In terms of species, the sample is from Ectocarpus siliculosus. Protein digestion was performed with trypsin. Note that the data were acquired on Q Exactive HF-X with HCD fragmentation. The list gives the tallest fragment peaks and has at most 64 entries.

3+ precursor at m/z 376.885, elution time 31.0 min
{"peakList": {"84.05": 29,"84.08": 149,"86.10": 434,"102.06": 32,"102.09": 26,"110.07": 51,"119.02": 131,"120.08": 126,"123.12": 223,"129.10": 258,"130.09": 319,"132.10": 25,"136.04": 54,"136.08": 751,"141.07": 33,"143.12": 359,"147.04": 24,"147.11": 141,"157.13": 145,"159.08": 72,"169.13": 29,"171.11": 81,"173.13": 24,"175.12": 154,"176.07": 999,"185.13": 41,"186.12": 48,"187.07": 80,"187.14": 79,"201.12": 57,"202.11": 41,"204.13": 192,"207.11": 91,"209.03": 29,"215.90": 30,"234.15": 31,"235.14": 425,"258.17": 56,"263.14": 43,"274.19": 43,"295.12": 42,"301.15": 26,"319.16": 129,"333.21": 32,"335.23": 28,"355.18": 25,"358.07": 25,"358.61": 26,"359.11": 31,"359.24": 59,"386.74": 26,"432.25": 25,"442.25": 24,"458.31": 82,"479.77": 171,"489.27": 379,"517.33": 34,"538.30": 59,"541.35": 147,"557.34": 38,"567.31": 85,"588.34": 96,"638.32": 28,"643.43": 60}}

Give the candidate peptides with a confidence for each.
GLGEEGKVAIR
Posterior probability: 0.99
Close rivals: -

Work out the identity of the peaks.
84.05: imm. E-H2O
84.08: imm. K-NH3
86.10: imm. L/I
102.06: imm. E
143.12: a2
171.11: b2
175.12: y1
359.24: y3
386.74: y7++
442.25: y8-H2O++
458.31: y4
479.77: y9++
643.43: y6
Likely co-fragmented peptide: YVGLDGK (2+, m/z 376.20): y1 147.11, y2 204.13, b2 263.14, y3 319.16, y4 432.25, y5 489.27, y6 588.34